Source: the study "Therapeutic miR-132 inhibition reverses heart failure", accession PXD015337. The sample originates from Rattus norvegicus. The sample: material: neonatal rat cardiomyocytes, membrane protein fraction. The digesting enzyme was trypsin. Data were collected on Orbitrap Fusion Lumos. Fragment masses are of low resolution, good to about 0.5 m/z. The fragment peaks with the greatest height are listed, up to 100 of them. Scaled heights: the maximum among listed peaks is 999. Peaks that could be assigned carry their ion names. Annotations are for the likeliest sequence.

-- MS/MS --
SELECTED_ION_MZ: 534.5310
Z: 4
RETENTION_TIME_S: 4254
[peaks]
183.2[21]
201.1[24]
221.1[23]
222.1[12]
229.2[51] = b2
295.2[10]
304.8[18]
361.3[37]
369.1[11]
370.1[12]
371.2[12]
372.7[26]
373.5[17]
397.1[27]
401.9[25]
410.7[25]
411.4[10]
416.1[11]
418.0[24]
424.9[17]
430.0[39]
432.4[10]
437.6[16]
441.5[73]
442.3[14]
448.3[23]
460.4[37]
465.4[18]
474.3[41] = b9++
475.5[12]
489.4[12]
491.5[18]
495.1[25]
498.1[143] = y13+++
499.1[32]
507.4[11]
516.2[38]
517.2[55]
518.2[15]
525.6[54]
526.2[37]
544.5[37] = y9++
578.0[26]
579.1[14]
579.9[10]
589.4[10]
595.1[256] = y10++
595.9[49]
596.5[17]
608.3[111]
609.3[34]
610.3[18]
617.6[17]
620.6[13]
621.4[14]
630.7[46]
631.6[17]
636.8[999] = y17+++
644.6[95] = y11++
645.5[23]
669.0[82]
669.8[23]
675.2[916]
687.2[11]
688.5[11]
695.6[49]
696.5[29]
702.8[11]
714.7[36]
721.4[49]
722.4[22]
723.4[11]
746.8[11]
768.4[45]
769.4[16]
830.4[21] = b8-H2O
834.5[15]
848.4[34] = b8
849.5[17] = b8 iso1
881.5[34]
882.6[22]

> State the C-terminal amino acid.
Lysine (K).

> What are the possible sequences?
IDGDKDGFVTVDELKGWIK (confidence 0.98)

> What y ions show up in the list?
y9, y10, y11, y13 and y17.

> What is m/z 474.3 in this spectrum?
m/z 474.3 is assigned as b9++, that is, the first 9 residues (IDGDKDGFV), charge 2+.

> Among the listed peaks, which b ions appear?
b2, b8 and b9.

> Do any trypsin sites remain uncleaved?
2 (after K5 and K15).